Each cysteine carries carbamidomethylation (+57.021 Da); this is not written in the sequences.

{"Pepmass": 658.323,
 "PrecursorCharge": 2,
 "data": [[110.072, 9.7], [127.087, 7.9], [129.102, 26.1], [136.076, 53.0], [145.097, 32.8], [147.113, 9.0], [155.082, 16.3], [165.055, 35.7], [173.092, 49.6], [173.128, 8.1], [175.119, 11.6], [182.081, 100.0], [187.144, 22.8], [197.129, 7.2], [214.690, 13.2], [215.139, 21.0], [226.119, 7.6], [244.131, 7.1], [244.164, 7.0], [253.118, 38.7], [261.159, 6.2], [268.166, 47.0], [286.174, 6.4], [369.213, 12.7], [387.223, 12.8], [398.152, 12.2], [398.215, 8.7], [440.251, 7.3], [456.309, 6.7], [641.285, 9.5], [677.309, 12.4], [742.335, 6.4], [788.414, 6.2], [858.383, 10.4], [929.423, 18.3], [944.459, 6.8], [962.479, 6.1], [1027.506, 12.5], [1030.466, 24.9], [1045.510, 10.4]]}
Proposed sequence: ATLTADKSSSTAY, probability 0.90 / ATITADKSSSTAY, probability 0.10
Modifications: none | Monoisotopic mass: 1314.6303 Da | Bonds covered: 8 of 12 | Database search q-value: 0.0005 | Measured neutral mass: 1314.631 Da
Marked peaks for the leading candidate: 182.081 = y1, 253.118 = y2, 858.383 = y8, 929.423 = y9, 1030.466 = y10, 173.092 = b2, 286.174 = b3, 387.223 = b4, 788.414 = b8, 962.479 = b10, 155.082 = b2-18, 268.166 = b3-18, 369.213 = b4-18, 440.251 = b5-18, 944.459 = b10-18, 1045.510 = b11-18, 145.097 = a2, 187.144 = int TL-28, 197.129 = int TL-18, 215.139 = int TL, 244.131 = int DK, 136.076 = imm(Y)

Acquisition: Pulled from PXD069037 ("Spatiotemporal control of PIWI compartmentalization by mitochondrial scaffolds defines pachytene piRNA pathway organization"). The biological material was derived from Mus musculus. Proteolysis was carried out with trypsin. Mass spectrometer used: Q Exactive. Fragment m/z values are singly charged equivalents where a charge could be assigned, and as recorded otherwise.